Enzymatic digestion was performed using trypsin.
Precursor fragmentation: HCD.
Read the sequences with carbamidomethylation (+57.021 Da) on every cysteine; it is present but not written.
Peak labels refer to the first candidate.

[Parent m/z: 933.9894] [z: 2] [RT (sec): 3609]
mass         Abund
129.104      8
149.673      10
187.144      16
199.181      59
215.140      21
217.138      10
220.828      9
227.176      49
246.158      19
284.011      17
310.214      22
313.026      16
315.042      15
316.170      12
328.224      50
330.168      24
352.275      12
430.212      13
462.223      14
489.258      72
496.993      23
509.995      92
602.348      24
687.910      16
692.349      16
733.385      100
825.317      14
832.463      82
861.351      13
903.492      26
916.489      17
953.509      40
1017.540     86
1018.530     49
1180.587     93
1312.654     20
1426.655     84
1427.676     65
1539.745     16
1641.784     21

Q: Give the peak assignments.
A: internal LT-CO = 187.144, a2 = 199.181, internal LT = 215.140, b2 = 227.176, y2 = 246.158, b3-H2O = 310.214, b3 = 328.224, internal TLD = 330.168, y4 = 489.258, y5 = 602.348, y6 = 733.385, y7 = 832.463, y8 = 903.492, y9 = 1017.540, y10 = 1180.587, y12 = 1426.655, y13 = 1539.745

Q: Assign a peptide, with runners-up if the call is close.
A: LLTLDMYNAVMLGWAR - 99%

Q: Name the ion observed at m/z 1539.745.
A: You are looking at y13 at m/z 1539.745, which corresponds to the last 13 residues (LDMYNAVMLGWAR), charge 1+.